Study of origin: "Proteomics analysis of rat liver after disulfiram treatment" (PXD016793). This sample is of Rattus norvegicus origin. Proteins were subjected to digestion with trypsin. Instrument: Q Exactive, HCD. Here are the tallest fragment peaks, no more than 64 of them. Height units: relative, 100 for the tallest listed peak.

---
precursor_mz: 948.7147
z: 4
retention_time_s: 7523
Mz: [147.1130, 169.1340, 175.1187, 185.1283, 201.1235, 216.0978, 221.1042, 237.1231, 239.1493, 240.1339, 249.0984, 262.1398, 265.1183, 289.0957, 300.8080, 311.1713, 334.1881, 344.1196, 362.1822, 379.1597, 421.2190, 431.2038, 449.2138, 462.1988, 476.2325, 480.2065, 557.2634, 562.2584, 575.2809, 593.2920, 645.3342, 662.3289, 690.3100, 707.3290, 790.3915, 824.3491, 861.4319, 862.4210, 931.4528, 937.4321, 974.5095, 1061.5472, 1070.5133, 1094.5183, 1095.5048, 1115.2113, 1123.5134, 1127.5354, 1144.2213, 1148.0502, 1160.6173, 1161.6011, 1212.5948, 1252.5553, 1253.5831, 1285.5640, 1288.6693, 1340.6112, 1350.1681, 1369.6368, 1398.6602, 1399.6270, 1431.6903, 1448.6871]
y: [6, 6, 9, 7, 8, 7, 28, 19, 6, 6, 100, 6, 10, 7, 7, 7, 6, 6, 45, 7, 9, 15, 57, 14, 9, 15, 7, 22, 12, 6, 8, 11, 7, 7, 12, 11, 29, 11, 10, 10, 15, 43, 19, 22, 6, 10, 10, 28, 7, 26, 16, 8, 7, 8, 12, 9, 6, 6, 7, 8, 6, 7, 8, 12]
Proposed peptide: [-17.0265]-QHLSPVNTAYFQKPLLLHQGHM[+15.9949]EWLFDSEGNR 0.90
Calculated mass: 3790.8314 Da; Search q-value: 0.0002; Protein match: Alanine--glyoxylate aminotransferase 2, mitochondrial (Agxt2, Q64565); Position in protein: 70-101; Taxon: Rattus norvegicus; Precursor neutral mass: 3790.830 Da; Order taken from the database: Q1-H2, P5-V6, N7-A9, F11-Q12, P14-M22, F26-D27, S28-N31
Matched peaks:
175.1187	y1+
562.2584	y5+
824.3491	y7+
937.4321	y8+
1123.5134	y9+
1252.5553	y10+
1148.0502	y19++
1115.2113	y28+++
1144.2213	y29+++
249.0984	b2+
362.1822	b3+
449.2138	b4+
645.3342	b6+
931.4528	b9+
1094.5183	b10+
1369.6368	b12+
431.2038	b4-H2O+
221.1042	a2+
334.1881	a3+
421.2190	a4+
201.1235	internal-LS
216.0978	internal-NT
311.1713	internal-PVN